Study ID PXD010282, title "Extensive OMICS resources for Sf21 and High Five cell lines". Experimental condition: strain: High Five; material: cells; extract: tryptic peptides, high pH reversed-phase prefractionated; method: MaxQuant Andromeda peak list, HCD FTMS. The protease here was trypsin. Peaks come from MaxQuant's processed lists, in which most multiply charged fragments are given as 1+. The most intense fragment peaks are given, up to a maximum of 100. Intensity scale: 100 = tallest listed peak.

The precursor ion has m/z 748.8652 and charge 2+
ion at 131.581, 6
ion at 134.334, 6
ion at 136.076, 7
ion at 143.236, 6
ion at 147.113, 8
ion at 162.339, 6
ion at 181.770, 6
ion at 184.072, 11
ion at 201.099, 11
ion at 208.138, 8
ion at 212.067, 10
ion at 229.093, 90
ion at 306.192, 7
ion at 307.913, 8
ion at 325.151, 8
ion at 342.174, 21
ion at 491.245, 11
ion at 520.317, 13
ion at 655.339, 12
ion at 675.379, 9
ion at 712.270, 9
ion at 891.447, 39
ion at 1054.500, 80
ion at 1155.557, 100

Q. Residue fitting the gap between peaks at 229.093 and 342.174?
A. The distance between the peaks is 113.081, which fits the residue mass of leucine or isoleucine (L/I), 113.084.

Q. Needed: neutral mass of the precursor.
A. With 1.00728 as the proton mass, (m/z − 1.00728) × 2 = 1495.716 Da.

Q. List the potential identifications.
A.
#1 NNLTYSEALQSEK (0.99)

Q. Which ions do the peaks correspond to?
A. 136.076 Y immonium | 147.113 y1 | 201.099 a2 | 212.067 b2-NH3 | 229.093 b2 | 325.151 b3-NH3 | 342.174 b3 | 491.245 y4 | 675.379 y6 | 891.447 y8 | 1054.500 y9 | 1155.557 y10

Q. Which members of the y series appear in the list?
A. y1, y4, y6, y8, y9 and y10.

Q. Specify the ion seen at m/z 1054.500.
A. Identity of m/z 1054.500: y9 - the last 9 residues (YSEALQSEK), charge 1+.

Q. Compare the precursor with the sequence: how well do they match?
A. From the calculated m/z, 748.8650, an error of +0.3 ppm follows.